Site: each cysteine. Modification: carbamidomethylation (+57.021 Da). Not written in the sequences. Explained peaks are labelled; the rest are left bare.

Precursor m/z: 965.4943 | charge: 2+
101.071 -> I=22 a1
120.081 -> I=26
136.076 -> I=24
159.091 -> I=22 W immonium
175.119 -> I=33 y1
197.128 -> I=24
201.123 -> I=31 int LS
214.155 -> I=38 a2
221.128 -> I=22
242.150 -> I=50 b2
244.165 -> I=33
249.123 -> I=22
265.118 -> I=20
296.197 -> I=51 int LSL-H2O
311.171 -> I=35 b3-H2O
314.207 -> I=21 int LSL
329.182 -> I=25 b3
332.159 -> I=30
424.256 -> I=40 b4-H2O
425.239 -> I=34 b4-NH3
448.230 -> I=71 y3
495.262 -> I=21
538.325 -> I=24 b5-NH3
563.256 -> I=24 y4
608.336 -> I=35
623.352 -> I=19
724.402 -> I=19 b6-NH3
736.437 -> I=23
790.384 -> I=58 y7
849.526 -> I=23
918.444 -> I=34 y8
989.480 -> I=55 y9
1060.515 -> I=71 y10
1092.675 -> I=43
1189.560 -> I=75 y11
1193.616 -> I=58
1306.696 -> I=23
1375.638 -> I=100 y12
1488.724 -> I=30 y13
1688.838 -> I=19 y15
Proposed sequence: QLSLLWEAAQGAVDSWR
How sure: confident
Other possibilities: n/a
Modified residues: none
Formula: C87H132N24O26
Theoretical neutral mass: 1928.9745 Da
Bonds covered: 12 of 16
Protein: Nesprin-2 (SYNE2, Q8WXH0)
Location: 6637-6653
Protein's organism: Homo sapiens

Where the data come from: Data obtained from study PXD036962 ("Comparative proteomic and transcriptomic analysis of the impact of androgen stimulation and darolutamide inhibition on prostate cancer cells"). The sample analysed here came from Homo sapiens. Sample details: strain: VCaP; material: prostate cancer cell line. Enzymatic digestion was performed using trypsin. Instrument = Q Exactive Plus; fragmentation = HCD.